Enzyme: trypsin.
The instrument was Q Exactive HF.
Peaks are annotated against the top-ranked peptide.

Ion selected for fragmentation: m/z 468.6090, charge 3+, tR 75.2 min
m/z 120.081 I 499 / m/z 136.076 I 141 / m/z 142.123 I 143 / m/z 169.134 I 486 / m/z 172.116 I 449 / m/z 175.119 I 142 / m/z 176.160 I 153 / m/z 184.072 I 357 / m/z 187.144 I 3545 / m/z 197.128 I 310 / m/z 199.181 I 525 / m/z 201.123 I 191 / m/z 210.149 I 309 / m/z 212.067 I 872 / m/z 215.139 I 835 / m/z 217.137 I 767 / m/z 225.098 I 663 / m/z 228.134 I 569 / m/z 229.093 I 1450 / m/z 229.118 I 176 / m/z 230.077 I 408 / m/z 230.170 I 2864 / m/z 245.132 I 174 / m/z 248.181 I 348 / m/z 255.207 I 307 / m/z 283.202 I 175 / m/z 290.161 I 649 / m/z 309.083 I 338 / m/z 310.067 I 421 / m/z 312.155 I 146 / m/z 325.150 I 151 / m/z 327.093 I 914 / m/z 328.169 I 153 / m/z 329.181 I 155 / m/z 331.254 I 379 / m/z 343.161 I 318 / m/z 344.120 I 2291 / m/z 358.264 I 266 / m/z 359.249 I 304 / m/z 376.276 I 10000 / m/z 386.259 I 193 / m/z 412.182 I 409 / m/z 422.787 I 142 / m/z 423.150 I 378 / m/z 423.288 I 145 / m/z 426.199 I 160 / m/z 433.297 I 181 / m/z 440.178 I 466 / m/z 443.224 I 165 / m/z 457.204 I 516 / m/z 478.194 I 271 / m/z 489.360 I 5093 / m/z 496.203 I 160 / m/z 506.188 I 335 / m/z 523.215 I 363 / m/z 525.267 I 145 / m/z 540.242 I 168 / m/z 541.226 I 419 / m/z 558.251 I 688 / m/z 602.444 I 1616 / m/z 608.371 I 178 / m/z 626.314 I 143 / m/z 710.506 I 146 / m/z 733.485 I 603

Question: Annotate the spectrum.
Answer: 376.28 is y1, 489.36 is y2, 187.14 is a2, 230.17 is intact tag, 344.12 is internal-NND, 602.44 is y3, 229.09 is internal-NN, 215.14 is b2, 217.14 is internal-IM-CO, 558.25 is b5, 733.49 is y4, 228.13 is internal-LN, 457.20 is internal-LNND, 541.23 is b5-NH3, 230.08 is internal-ND, 343.16 is internal-NDI, 197.13 is b2-H2O, 359.25 is y1-NH3, 358.26 is y1-H2O, 201.12 is internal-DI-CO, 229.12 is internal-DI, 245.13 is internal-IM, 540.24 is b5-H2O, 443.22 is b4, 426.20 is b4-NH3, 329.18 is b3, 312.16 is b3-NH3

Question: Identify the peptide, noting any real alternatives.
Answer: TLNNDIMLIK[TMT6plex]
Assignment confidence: good, 85%
Alternative assignments: TLNNDIMLLK[TMT6plex], speculative, 10%

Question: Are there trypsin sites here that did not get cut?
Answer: It has none.